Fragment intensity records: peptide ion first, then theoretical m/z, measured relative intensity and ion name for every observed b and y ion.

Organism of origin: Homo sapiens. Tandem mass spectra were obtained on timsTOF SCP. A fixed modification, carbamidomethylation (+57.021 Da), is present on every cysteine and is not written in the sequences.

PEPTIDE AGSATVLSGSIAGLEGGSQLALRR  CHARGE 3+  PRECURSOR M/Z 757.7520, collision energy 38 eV
216.098 23 [b3]
287.135 24 [b4]
331.220 21 [y2]
388.183 29 [b5]
444.304 9 [y3]
479.283 31 [y9^2]
487.251 7 [b6]
515.341 24 [y4]
543.804 30 [y10^2]
600.335 6 [b7]
600.346 22 [y11^2]
628.425 10 [y5]
628.857 48 [y12^2]
664.376 34 [y13^2]
687.367 20 [b8]
720.918 15 [y14^2]
744.389 10 [b9]
764.434 30 [y15^2]
792.944 99 [y16^2]
831.421 14 [b10]
836.460 22 [y17^2]
843.516 4 [y7]
893.003 100 [y18^2]
942.537 50 [y19^2]
993.061 14 [y20^2]
1028.579 17 [y21^2]
1086.601 19 [y10]
1100.606 18 [y23^2]

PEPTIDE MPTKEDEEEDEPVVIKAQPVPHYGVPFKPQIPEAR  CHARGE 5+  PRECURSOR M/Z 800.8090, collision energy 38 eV
246.156 95 [y2]
330.148 60 [b3]
375.199 100 [y3]
405.727 93 [y7^2]
469.775 98 [y8^2]
472.251 56 [y4]
545.224 100 [b9^2]
585.336 81 [y5]
591.835 55 [y10^2]
602.737 79 [b10^2]
667.259 79 [b11^2]
669.880 71 [y12^2]
702.313 93 [b6]
715.785 60 [b12^2]
751.412 48 [y13^2]
810.447 55 [y7]
814.853 38 [b14^2]
819.941 88 [y14^2]
868.468 98 [y15^2]
938.542 11 [y8]
966.528 90 [y17^2]
1089.440 32 [b9]
1182.663 54 [y10]
1204.467 73 [b10]
1281.731 26 [y11]
1333.510 77 [b11]

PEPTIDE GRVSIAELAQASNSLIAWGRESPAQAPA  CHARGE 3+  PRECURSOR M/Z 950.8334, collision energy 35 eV
258.145 58 [y3]
313.198 42 [b3]
386.203 65 [y4]
449.261 51 [b9^2]
492.249 37 [y10^2]
513.314 36 [b5]
554.293 47 [y6]
585.289 43 [y11^2]
592.325 52 [b12^2]
620.807 35 [y12^2]
641.325 8 [y7]
649.347 36 [b13^2]
692.863 100 [b14^2]
749.405 61 [b15^2]
770.368 17 [y8]
777.407 33 [y15^2]
805.947 49 [b16^2]
826.478 19 [b8]
841.465 34 [b17^2]
926.469 39 [y9]
934.505 59 [b18^2]
983.490 32 [y10]
1149.104 30 [b22^2]
1169.570 14 [y11]
1169.593 8 [y23^2]
1233.148 46 [b24^2]
1240.607 9 [y12]
1297.178 44 [b25^2]
1297.686 16 [b13]
1497.802 21 [b15]

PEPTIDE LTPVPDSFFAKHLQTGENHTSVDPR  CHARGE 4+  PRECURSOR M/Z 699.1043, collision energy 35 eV
272.172 100 [y2]
411.260 7 [b4]
463.228 27 [y8^2]
486.267 15 [y4]
508.313 8 [b5]
556.260 18 [y10^2]
573.299 3 [y5]
606.784 13 [y11^2]
623.340 23 [b6]
670.813 20 [y12^2]
674.347 25 [y6]
727.355 16 [y13^2]
795.885 14 [y14^2]
811.406 15 [y7]
841.949 17 [b15^2]
859.932 28 [y15^2]
895.451 20 [y16^2]
925.449 9 [y8]
968.985 21 [y17^2]
1111.513 7 [y10]

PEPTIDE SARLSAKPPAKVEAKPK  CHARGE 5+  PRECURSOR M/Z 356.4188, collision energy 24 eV
315.178 75 [b3]
336.208 69 [y6^2]
443.298 67 [y4]
515.294 100 [b5]
554.335 33 [b11^2]
572.340 29 [y5]
671.409 40 [y6]

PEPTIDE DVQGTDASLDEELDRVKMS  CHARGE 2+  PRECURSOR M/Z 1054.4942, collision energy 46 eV
365.185 59 [y3]
464.254 69 [y4]
501.230 100 [b5]
616.257 49 [b6]
620.355 48 [y5]
687.294 58 [b7]
735.382 82 [y6]
774.326 52 [b8]
848.466 66 [y7]
1221.578 45 [y10]
1334.662 48 [y11]

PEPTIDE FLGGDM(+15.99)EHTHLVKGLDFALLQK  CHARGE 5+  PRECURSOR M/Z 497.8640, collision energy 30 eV
261.160 54 [b2]
275.171 35 [y2]
388.255 42 [y3]
490.230 63 [b5]
501.340 100 [y4]
572.377 69 [y5]
719.445 20 [y6]
834.472 49 [y7]
925.020 48 [y16^2]

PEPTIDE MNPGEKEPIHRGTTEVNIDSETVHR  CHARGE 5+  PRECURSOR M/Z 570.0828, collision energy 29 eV
246.091 100 [b2]
312.178 71 [y2]
411.246 50 [y3]
478.743 67 [y8^2]
512.294 73 [y4]
535.765 52 [y9^2]
728.369 77 [y6]
779.379 72 [y14^2]
839.404 87 [b15^2]
843.396 68 [y7]
956.480 24 [y8]

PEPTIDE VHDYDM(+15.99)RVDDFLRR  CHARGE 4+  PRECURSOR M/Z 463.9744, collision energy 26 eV
296.190 47 [y4^2]
331.220 28 [y2]
352.162 45 [b3]
353.703 100 [y5^2]
411.217 74 [y6^2]
444.304 47 [y3]
460.751 54 [y7^2]
515.225 18 [b4]
591.373 44 [y4]
612.319 59 [y9^2]
630.252 40 [b5]
631.759 50 [b10^2]
777.287 45 [b6]

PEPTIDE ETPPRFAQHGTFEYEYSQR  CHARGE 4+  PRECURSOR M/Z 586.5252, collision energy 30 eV
277.140 19 [y4^2]
303.178 26 [y2]
390.210 44 [y3]
423.193 18 [y6^2]
425.203 14 [b4]
532.767 26 [b9^2]
553.273 100 [y4]
561.278 41 [b10^2]
581.304 24 [b5]
611.802 52 [b11^2]
682.315 27 [y5]
685.336 16 [b12^2]
728.373 20 [b6]
749.857 29 [b13^2]
799.410 19 [b7]
831.389 19 [b14^2]
845.379 20 [y6]
974.421 7 [y7]

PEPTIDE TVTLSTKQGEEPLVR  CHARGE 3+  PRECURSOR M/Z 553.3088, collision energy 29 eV
201.123 10 [b2]
242.666 2 [y4^2]
274.187 12 [y2]
302.171 43 [b3]
387.271 17 [y3]
484.324 65 [y4]
523.280 10 [b10^2]
528.296 25 [y9^2]
578.820 14 [y10^2]
587.801 14 [b11^2]
613.367 18 [y5]
622.336 51 [y11^2]
678.878 24 [y12^2]
729.402 100 [y13^2]
731.430 7 [b7]
742.404 5 [b14^2]
742.409 15 [y6]
778.936 10 [y14^2]
799.431 45 [y7]
916.510 10 [b9]
927.489 20 [y8]
1055.584 19 [y9]
1156.632 2 [y10]
1243.664 5 [y11]